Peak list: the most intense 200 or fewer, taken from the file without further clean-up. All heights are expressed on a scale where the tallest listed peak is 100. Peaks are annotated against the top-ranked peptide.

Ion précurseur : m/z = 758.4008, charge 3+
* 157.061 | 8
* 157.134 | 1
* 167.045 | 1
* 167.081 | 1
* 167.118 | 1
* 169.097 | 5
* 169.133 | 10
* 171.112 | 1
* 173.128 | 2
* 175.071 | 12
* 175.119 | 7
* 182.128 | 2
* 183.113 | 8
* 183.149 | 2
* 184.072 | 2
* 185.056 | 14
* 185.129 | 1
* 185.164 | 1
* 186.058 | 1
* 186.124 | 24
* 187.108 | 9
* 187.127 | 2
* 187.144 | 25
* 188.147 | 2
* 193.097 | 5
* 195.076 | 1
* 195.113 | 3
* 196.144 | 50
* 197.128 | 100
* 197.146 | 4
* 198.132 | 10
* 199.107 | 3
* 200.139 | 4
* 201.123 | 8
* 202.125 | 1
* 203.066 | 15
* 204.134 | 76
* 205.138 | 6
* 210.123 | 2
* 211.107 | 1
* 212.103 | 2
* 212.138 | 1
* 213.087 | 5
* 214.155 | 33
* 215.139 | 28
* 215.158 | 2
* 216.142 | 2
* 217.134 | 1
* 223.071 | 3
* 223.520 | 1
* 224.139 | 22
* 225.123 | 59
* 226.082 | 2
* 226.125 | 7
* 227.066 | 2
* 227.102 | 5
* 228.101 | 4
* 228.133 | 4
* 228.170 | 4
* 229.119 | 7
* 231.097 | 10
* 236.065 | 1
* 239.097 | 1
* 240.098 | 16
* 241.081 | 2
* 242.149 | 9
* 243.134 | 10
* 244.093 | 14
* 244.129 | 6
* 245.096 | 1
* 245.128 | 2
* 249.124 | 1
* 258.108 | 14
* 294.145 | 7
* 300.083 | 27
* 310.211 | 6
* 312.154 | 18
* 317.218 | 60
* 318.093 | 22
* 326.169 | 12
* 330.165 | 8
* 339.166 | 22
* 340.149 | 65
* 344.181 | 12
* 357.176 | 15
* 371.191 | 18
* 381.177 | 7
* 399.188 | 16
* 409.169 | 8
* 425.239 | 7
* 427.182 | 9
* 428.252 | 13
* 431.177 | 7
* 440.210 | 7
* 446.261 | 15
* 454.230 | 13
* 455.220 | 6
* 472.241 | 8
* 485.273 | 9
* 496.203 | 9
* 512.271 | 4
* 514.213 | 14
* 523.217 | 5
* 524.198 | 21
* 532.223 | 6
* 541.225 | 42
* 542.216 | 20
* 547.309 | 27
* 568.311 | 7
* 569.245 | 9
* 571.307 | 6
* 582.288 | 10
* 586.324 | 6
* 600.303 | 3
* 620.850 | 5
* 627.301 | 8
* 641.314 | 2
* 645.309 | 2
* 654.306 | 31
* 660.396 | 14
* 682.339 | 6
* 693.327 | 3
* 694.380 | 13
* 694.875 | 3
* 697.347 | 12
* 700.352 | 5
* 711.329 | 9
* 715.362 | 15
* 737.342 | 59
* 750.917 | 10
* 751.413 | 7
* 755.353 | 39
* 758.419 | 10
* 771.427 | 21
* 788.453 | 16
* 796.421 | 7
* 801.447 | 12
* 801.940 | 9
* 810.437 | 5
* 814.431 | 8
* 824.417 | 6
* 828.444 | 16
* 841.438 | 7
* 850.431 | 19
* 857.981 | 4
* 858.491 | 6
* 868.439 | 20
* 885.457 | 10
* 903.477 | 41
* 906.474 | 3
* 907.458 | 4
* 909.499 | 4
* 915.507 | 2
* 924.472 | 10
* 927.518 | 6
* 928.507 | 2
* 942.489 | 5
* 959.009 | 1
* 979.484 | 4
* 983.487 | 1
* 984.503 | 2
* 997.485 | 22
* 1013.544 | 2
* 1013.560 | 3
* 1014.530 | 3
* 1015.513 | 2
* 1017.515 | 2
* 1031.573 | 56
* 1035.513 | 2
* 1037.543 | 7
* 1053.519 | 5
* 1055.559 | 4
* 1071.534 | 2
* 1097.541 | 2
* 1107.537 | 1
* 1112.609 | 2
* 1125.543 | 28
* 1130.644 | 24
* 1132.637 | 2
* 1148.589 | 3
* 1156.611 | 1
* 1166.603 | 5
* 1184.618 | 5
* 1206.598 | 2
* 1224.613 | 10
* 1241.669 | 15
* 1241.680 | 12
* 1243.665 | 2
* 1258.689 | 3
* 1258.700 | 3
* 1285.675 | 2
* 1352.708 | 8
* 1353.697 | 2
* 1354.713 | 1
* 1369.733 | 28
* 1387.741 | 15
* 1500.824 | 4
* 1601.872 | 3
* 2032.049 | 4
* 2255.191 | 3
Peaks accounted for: 204.134 [y2 +GK], 317.218 [y3 +I], 446.261 [y4 +E], 547.309 [y5 +T], 660.396 [y6 +L], 788.453 [y7 +Q], 903.477 [y8 +D], 1031.573 [y9 +K], 1130.644 [y10 +V], 1258.700 [y11 +Q], 1387.741 [y12 +E], 694.380 [y12 2+], 1500.824 [y13 +I], 750.917 [y13 2+], 1601.872 [y14 +T], 801.447 [y14 2+], 857.981 [y15 2+ +L], 959.009 [y17 2+ +SD], 2032.049 [y18 +D], 242.149 [b2 +QL], 357.176 [b3 +D], 186.124 [y2-H2O], 187.108 [y2-NH3], 428.252 [y4-H2O], 771.427 [y7-NH3], 1013.560 [y9-H2O], 1241.669 [y11-NH3], 620.850 [y11-H2O 2+], 1369.733 [y12-H2O], 224.139 [b2-H2O], 225.123 [b2-NH3], 339.166 [b3-H2O], 340.149 [b3-NH3], 427.182 [b4-NH3], 541.225 [b5-H2O], 654.306 [b6-H2O], 755.353 [b7-H2O], 868.439 [b8-H2O], 997.485 [b9-H2O], 1125.543 [b10-H2O], 1224.613 [b11-H2O], 1352.708 [b12-H2O], 214.155 [a2], 171.112 [int. IG], 175.071 [int. DS-CO], 185.056 [int. DS-H2O], 187.144 [int. LT-CO], 197.128 [int. LT-H2O], 200.139 [int. QV-CO], 201.123 [int. LD-CO], 203.066 [int. DS], 213.087 [int. TE-H2O], 215.139 [int. LT], 228.133 [int. QV], 228.170 [int. VK], 229.119 [int. LD], 231.097 [int. TE], 240.098 [int. EQ-H2O], 243.134 [int. IE], 244.093 [int. DQ], 244.129 [int. KD], 258.108 [int. EQ], 300.083 [int. DSD-H2O], 312.154 [int. DLT-H2O], 318.093 [int. DSD], 326.169 [int. TIE-H2O], 330.165 [int. DLT], 344.181 [int. TIE], 371.191 [int. IEQ], 431.177 [int. LDSD], 472.241 [int. TIEQ], 485.273 [int. EQVK], 186.058 [int. DS-H2O M+1], 187.127 [y2-H2O M+1], 188.147 [int. LT-CO M+1], 198.132 [int. LT-H2O M+1], 202.125 [int. LD-CO M+1], 205.138 [y2 M+1], 215.158 [a2 M+1], 216.142 [int. LT M+1], 226.125 [b2-NH3 M+1], 245.096 [int. DQ M+1], 694.875 [y12 2+ M+1], 751.413 [y13 2+ M+1]
Possible identities:
- QLDSDLTIEQVKDQLTEIGK [99%]
Chemical formula: C97H165N25O37
Calculated mass: 2272.1798 Da
Precursor error: +0.3 ppm
Intensity explained: 68%
Bonds covered: 16 of 19
Species: Priestia megaterium
Measured neutral mass: 2272.181 Da

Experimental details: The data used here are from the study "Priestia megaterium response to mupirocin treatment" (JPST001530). The sample was obtained from Priestia megaterium NBRC 15308 = ATCC 14581. Recorded for this sample: strain: NBRC 15308 (ATCC 14581). Cleaved with trypsin. Mass spectrometer: Q Exactive.